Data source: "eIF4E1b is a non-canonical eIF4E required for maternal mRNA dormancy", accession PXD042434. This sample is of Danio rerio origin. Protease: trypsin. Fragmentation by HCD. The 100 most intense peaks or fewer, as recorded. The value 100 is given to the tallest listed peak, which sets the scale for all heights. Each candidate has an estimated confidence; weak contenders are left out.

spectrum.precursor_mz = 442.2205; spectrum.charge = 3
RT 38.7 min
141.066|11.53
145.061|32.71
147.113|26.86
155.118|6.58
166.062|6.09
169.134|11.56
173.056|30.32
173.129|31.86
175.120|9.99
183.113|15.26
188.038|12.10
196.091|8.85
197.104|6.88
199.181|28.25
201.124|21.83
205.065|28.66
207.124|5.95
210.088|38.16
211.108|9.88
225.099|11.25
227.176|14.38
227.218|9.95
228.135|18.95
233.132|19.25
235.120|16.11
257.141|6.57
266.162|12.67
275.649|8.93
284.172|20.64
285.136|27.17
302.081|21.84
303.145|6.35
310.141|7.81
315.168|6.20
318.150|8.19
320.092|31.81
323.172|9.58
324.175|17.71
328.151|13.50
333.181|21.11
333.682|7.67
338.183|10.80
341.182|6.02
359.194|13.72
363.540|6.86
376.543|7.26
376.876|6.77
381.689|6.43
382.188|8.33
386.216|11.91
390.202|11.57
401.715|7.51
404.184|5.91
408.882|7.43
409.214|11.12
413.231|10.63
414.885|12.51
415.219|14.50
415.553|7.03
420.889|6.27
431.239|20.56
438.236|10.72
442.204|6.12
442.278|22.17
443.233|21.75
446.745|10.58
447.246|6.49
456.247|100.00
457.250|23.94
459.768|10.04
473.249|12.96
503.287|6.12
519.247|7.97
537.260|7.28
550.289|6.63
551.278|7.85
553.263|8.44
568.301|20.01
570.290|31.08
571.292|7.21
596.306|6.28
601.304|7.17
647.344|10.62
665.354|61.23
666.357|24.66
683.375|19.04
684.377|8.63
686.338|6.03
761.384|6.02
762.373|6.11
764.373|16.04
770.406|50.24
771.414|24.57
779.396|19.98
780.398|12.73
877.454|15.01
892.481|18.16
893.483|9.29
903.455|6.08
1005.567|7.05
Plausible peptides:
* N(+0.98)GM(+15.99)ILNPHFHK | very strong, 98%
Modified residues: deamidation on N1 and oxidation on M3; Molecular formula: C59H89N17O16S; Error: +0.2 ppm; Intensity explained: 34%; Bond coverage: 9 of 10; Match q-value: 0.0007; From protein: Large ribosomal subunit protein eL13 (rpl13, Q90Z10)
Peak labels:
ion	m/z
y1	147.11
y2	284.17
y3	431.24
y4	568.30
y5	665.35
y5(2+)	333.18
y6	779.40
y6(2+)	390.20
y7	892.48
y7(2+)	446.75
y8	1005.57
y8(2+)	503.29
b2	173.06
b3	320.09
y2-H2O	266.16
y3-H2O	413.23
y4-H2O	550.29
y4-NH3	551.28
y6-NH3	762.37
y6-NH3(2+)	381.69
y7-NH3(2+)	438.24
b3-H2O	302.08
b6-CH4SO	596.31
a2	145.06
precursor-CH4SO(3+)	420.89
GM(+15.99)I internal	318.15
PHF internal	382.19
PHFH internal	519.25
y5(2+) isotope	333.68
y7(2+) isotope	447.25
y5 isotope	666.36
y6 isotope	780.40
y7 isotope	893.48